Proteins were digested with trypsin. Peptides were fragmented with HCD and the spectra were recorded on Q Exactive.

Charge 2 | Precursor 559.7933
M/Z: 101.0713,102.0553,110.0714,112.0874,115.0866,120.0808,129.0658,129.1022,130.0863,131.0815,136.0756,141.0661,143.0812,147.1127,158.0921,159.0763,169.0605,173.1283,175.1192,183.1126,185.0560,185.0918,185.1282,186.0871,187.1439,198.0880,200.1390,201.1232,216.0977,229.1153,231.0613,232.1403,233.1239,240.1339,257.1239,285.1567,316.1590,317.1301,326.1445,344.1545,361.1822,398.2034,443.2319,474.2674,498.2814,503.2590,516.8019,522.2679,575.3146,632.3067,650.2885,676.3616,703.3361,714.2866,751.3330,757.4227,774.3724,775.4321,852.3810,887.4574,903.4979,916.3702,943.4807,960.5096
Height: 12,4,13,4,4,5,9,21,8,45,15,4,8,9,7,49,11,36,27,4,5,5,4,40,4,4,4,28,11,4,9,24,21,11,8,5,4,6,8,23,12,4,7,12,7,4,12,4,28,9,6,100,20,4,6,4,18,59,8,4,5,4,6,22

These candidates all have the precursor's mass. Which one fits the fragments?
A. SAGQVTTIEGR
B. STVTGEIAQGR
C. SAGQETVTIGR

A; SAGQVTTIEGR. Matched b and y ions per candidate: 12 for A, 3 for B and 10 for C.

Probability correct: 0.99
Peak assignments: 101.0713 is Q immonium, 102.0553 is E immonium, 112.0874 is R-NH3 immonium, 129.0658 is AG internal, 131.0815 is a2, 141.0661 is b2-H2O, 158.0921 is y1-NH3, 159.0763 is b2, 173.1283 is VT-CO internal, 175.1192 is y1, 183.1126 is VT-H2O internal, 186.0871 is GQ internal, 198.0880 is b3-H2O, 201.1232 is VT internal, 216.0977 is b3, 232.1403 is y2, 257.1239 is AGQ internal, 285.1567 is GQV internal, 316.1590 is a4, 326.1445 is b4-H2O, 344.1545 is b4, 361.1822 is y3, 474.2674 is y4, 575.3146 is y5, 676.3616 is y6, 757.4227 is y7-H2O, 775.4321 is y7, 903.4979 is y8, 943.4807 is y9-NH3, 960.5096 is y9